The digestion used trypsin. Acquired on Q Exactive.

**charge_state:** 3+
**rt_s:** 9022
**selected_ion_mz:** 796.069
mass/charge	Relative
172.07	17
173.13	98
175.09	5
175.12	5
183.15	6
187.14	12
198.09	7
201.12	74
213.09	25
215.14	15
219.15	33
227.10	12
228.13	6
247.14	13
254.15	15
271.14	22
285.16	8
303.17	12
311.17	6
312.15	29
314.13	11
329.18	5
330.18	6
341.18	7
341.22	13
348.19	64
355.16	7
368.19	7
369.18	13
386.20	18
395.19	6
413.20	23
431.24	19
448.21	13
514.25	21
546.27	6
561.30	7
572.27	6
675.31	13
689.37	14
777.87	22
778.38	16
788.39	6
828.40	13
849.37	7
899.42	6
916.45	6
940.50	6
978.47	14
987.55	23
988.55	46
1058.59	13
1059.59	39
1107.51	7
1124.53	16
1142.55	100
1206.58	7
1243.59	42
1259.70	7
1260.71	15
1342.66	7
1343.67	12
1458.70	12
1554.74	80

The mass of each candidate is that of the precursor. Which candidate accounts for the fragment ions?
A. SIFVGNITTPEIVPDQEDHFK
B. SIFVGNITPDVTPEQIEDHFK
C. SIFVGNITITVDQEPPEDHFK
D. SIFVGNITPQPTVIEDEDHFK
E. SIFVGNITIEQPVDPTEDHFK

(B)

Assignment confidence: 99%
Fragment ions:
172.07	int(GN)
173.13	a2
187.14	int(IT-28)
201.12	b2
213.09	int(PD)
215.14	int(IT)
219.15	int(FV-28)
227.10	int(PE)
228.13	int(NI)
247.14	int(FV)
271.14	int(VGN)
285.16	int(GNI)
311.17	int(NIT-18)
312.15	int(PDV)
314.13	int(TPD)
329.18	int(NIT)
330.18	b3-18
348.19	b3
355.16	int(PEQ)
386.20	int(GNIT)
413.20	int(TPDV)
431.24	y3
514.25	y8-18^2
546.27	y4
675.31	y5
777.87	y13^2
788.39	y6
828.40	y14^2
899.42	y7-17
916.45	y7
1124.53	y9-18
1142.55	y9
1243.59	y10
1342.66	y11
1554.74	y13